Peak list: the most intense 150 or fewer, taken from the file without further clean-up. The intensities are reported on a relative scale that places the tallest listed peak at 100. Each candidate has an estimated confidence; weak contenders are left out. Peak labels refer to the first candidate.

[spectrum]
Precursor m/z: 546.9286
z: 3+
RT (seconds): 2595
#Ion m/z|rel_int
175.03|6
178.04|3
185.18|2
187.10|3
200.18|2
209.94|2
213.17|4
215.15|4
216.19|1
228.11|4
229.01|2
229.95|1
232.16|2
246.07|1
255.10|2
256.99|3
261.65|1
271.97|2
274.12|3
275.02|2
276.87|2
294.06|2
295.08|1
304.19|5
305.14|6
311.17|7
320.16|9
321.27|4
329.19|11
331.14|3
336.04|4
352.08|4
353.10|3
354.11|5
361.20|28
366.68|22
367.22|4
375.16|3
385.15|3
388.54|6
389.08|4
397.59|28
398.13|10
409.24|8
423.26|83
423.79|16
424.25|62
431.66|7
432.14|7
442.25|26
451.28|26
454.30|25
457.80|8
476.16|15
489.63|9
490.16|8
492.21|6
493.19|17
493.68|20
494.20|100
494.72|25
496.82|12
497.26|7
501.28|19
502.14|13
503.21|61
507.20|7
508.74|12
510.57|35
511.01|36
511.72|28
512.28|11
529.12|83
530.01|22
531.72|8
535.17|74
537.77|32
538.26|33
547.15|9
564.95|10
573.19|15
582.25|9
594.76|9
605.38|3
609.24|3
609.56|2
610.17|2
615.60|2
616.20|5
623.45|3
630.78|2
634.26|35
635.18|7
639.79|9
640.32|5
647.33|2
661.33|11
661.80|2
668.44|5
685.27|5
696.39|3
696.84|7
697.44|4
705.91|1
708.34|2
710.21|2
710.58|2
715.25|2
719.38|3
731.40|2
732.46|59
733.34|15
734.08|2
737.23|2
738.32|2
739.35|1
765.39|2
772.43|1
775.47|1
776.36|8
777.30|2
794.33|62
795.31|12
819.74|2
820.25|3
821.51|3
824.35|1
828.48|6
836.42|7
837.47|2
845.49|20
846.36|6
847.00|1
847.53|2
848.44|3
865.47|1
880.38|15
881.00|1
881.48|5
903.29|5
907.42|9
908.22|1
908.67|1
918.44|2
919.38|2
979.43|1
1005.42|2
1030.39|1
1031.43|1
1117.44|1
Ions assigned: y2 = 304.19, y3 = 361.20, y7²⁺ = 397.59, b6²⁺ = 423.26, y8²⁺ = 454.30, y4 = 476.16, y9²⁺ = 489.63, b7-H2O²⁺ = 494.20, b7²⁺ = 503.21, b2 = 507.20, b8-H2O²⁺ = 537.77, b9²⁺ = 582.25, y6 = 634.26, y6 M+1 = 635.18, b10²⁺ = 639.79, b4 = 661.33, b5 = 732.46, b5 M+1 = 733.34, y7 = 794.33, y7 M+1 = 795.31, b6 = 845.49, b6 M+1 = 846.36, y8 = 907.42
Best match: [TMTpro]-DSPGAIC[Carbamidomethyl]SADGER
Certainty: confident, 99%
Modified residues: a TMTpro tag on the N-terminus and carbamidomethylation on C7
Molecular formula: C59[13C]7H108N18[15N]2O26S
Theoretical neutral mass: 1637.7640 Da
Precursor mass error: -0.0 ppm
Intensity explained: 40%
Cleavages seen: 8 of 12
Protein's organism: Streptomyces formicae
Observed mass: 1637.764 Da

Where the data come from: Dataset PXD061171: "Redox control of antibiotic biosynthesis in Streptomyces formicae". Sample organism: Streptomyces formicae. Conditions of this sample: material: whole-cell biomass; medium: SFM agar; time: 5 days growth. Digestion: trypsin. Instrument used: Orbitrap Eclipse. Fragmentation used: CID. MS2 resolution: low (0.5 m/z tolerance).